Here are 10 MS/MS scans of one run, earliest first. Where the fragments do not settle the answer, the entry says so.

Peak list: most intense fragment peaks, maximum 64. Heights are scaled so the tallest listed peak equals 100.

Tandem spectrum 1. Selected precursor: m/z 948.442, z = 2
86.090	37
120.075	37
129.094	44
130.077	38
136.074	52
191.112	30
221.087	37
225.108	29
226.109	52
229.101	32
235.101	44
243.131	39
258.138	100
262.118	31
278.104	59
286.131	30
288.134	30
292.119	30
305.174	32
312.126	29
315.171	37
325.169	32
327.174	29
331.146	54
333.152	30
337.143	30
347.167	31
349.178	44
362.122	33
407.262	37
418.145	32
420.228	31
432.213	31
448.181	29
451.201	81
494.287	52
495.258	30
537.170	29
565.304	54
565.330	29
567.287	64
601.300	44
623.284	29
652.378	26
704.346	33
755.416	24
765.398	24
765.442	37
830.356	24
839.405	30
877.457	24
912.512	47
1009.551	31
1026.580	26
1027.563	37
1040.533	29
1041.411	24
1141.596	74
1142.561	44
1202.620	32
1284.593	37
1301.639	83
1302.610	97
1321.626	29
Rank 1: FAYGGVC(cam)NN(deam)FSIASFLK
Chance of being right: 80%
Lower-ranked matches: FAYGGVC(cam)N(deam)NFSIASFLK (20%)
The doubt is over which residue is modified.
Interpreted peaks for the leading candidate: y11 at 1301.64, y10 at 1141.60, immonium Y at 136.07, y8 at 912.51, y7 at 765.44, y11-NH3 at 1284.59, y3 at 407.26, y9 at 1027.56, y9-H2O at 1009.55, y15++ at 839.41, y5 at 565.33

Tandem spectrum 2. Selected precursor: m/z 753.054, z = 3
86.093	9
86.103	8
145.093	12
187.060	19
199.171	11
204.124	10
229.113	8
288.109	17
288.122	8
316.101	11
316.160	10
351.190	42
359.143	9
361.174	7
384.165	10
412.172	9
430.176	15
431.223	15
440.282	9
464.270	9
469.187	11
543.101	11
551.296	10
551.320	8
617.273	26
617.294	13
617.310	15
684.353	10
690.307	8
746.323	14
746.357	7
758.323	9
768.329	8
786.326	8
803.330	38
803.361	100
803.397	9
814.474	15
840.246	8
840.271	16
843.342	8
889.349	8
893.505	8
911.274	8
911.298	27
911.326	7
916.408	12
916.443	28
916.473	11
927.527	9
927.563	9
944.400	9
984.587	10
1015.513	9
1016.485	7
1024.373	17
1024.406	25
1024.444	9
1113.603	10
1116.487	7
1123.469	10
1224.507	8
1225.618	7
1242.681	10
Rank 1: IILNVNFIGEEVLGEGEANAR
Chance of being right: 40%
Lower-ranked matches: anything else (60%)
Interpreted peaks: y8 at 803.36, y9 at 916.44, b7 at 814.47, y6 at 617.29, b9 at 984.59, b11 at 1242.68, b8 at 927.56, ILNV internal at 440.28, y10 at 1015.51, y8-NH3 at 786.33

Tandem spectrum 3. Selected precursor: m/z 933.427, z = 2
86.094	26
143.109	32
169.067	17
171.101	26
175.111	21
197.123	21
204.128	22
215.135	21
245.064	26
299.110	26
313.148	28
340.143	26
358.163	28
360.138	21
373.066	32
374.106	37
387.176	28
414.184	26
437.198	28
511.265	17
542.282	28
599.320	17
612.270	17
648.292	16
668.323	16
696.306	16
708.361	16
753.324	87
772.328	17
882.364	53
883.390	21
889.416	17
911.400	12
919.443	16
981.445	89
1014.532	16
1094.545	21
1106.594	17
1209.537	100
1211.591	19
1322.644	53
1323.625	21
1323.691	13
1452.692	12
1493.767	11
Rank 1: not identified

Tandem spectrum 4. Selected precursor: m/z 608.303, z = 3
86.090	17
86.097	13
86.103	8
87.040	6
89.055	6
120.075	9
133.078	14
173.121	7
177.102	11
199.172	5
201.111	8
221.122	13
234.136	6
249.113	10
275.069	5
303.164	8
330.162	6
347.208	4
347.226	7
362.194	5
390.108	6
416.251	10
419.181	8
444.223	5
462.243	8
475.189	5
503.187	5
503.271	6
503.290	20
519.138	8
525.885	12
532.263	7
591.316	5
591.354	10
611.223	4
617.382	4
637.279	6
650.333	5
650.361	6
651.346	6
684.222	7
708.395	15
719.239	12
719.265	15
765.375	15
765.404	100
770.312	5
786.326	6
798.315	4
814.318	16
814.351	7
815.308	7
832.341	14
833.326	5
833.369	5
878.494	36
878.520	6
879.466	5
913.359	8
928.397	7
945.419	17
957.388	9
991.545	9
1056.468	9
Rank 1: SLENC(cam)DIILGVFDLSK
Chance of being right: 45%
Lower-ranked matches: SLENC(cam)DLILGVFDLSK (45%)
These differ only by I and L, which have the same mass.
Interpreted peaks for the leading candidate: y7 at 765.40, y8 at 878.49, b8 at 945.42, b6 at 719.27, y6 at 708.40, b7 at 832.34, immonium L/I at 86.10, y4 at 462.24, b7-H2O at 814.35, b8-NH3 at 928.40, b7-NH3 at 815.31, y3 at 347.23, b3 at 330.16, NC(cam)DI internal at 503.19, y5-H2O at 591.32

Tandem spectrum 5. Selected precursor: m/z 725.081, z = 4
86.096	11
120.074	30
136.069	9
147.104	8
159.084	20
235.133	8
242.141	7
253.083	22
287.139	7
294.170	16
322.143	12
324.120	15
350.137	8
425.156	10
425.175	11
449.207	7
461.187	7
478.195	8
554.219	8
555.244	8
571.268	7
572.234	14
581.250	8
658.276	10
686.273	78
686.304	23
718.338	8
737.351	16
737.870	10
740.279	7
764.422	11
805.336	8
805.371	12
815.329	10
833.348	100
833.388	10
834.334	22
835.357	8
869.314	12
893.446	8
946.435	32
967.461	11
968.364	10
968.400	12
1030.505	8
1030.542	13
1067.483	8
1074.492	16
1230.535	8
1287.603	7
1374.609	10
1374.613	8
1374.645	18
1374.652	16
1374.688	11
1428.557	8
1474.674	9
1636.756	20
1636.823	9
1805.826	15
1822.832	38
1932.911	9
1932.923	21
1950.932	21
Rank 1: DHATFNFLQWYVSEQHEEEVLFK via the M+1 peak
Chance of being right: 90%
Bonds covered: 13 of 22
Interpreted peaks: b7 at 833.35, b6 at 686.27, y14 at 1822.83, b8 at 946.44, y15 at 1950.93, y13 at 1636.76, y12++ at 737.35, b9 at 1074.49, y11 at 1374.65, y14-NH3 at 1805.83, b5 at 572.23, b13++ at 805.37, immonium L/I at 86.10, y15-NH3++ at 967.46, b4 at 425.18, y6 at 764.42, b7-H2O at 815.33, y15-H2O at 1932.91, y7 at 893.45, y8 at 1030.51, y10 at 1287.60, y9-NH3++ at 571.27

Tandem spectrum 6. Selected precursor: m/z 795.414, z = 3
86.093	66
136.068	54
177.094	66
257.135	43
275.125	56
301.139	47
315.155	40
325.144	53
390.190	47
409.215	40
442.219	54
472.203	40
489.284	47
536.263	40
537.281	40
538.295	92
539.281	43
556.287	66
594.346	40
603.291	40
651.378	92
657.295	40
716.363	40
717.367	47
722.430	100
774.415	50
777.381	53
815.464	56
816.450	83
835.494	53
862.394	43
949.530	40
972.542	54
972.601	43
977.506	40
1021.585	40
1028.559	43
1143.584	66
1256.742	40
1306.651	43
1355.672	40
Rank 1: (cam)-APLAQIAINAGYDGGVVVNEVEK
Chance of being right: 35%
Lower-ranked matches: anything else (65%)
Interpreted peaks: b7 at 722.43, b5 at 538.30, b6 at 651.38, y7 at 816.45, y9 at 972.54, b8 at 835.49, y5-NH3++ at 301.14, y6 at 717.37, b13 at 1355.67, NEVE internal at 472.20, b9 at 949.53

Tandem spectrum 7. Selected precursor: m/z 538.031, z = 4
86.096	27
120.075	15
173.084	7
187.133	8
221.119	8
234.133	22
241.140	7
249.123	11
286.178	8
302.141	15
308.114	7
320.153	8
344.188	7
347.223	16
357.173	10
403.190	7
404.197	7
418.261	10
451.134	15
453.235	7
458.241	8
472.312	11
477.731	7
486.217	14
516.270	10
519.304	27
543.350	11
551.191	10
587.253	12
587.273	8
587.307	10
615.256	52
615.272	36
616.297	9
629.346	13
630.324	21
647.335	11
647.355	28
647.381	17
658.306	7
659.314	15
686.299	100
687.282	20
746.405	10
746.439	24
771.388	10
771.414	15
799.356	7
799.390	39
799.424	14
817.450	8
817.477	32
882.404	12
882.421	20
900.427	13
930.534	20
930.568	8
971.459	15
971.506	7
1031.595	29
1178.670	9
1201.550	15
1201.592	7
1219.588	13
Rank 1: unassigned

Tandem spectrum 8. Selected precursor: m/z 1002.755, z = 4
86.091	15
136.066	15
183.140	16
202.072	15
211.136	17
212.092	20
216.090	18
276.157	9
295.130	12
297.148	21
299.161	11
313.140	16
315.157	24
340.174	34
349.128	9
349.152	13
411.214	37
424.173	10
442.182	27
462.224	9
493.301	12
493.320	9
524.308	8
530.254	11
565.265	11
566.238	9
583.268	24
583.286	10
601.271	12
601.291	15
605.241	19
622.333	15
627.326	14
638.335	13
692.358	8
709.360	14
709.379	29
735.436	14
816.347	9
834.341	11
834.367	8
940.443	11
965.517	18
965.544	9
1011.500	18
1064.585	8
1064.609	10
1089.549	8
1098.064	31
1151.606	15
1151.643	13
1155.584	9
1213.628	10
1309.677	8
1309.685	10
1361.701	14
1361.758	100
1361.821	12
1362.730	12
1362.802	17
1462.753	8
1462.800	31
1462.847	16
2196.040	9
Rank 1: no peptide assigned

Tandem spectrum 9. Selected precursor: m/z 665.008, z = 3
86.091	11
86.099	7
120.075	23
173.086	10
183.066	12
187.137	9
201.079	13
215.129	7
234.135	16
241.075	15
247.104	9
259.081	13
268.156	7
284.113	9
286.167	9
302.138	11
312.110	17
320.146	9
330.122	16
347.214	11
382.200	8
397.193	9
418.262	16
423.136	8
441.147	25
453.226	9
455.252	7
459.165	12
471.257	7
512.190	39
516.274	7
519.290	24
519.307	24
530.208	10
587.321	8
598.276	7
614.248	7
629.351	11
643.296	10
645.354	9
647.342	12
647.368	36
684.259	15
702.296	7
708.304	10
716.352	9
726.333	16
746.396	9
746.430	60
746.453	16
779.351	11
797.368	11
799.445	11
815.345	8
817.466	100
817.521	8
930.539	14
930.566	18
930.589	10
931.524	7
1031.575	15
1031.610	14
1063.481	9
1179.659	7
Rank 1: none found

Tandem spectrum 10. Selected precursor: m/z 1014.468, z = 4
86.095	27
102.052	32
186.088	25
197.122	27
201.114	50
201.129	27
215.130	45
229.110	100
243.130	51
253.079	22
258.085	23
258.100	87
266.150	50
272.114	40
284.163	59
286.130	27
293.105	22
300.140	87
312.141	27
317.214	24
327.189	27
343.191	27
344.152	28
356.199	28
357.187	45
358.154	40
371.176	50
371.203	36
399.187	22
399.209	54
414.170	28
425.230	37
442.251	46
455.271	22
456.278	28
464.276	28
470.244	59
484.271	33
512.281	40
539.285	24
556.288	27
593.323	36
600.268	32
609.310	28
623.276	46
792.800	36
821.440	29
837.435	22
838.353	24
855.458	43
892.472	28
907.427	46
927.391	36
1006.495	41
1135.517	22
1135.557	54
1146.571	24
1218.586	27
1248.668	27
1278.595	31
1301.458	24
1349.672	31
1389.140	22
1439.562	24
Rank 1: GAEIVLDGVEYMVLELEDILGIVGSGSC(cam)C(cam)HTN(deam)SHDHK
Chance of being right: 20%
Lower-ranked matches: GAEIVLDGVEYMVLELEDILGIVGSGSC(cam)C(cam)HTNSHDHK via the M+1 peak (5%); anything else (75%)
Either deamidation, or the instrument picked a heavier isotope.
Interpreted peaks for the leading candidate: y14++ at 792.80, y17++ at 927.39, immonium L/I at 86.10, b11 at 1146.57

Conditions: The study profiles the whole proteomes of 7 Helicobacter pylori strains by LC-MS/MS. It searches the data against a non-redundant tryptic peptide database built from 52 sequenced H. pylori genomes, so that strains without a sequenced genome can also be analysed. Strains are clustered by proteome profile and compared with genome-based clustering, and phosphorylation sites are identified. Experimental condition: organism: Helicobacter pylori. The protease here was trypsin.